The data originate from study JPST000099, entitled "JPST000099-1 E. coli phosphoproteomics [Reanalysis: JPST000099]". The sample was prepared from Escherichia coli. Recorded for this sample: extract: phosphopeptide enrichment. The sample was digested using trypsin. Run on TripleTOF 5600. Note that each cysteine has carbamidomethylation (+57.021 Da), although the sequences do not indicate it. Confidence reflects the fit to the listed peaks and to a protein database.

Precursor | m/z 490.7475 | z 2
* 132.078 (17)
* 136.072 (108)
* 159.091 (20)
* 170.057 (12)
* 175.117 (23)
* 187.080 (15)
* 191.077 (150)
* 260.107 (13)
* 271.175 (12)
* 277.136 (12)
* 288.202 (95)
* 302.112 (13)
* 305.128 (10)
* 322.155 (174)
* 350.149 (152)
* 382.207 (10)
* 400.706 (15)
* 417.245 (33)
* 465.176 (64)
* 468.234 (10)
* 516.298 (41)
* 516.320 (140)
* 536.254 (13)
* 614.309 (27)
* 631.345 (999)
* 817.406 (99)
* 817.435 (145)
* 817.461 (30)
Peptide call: YWDVELR
Reliability: 0.99
Theoretical neutral mass: 979.4763 Da
Explained intensity: 76%
Stretches of unproven order: none
Fragment assignments:
* 132.078 (17) "?"
* 136.072 (108) "?"
* 159.091 (20) "immonium W"
* 170.057 (12) "?"
* 175.117 (23) "y1"
* 187.080 (15) "?"
* 191.077 (150) "?"
* 260.107 (13) "?"
* 271.175 (12) "y2-17"
* 277.136 (12) "?"
* 288.202 (95) "y2"
* 302.112 (13) "WD internal"
* 305.128 (10) "?"
* 322.155 (174) "a2"
* 350.149 (152) "b2"
* 382.207 (10) "?"
* 400.706 (15) "y6-17^2+"
* 417.245 (33) "y3"
* 465.176 (64) "b3"
* 468.234 (10) "?"
* 516.298 (41) "?"
* 516.320 (140) "y4"
* 536.254 (13) "?"
* 614.309 (27) "y5-17"
* 631.345 (999) "y5"
* 817.406 (99) "y6"
* 817.435 (145) "?"
* 817.461 (30) "?"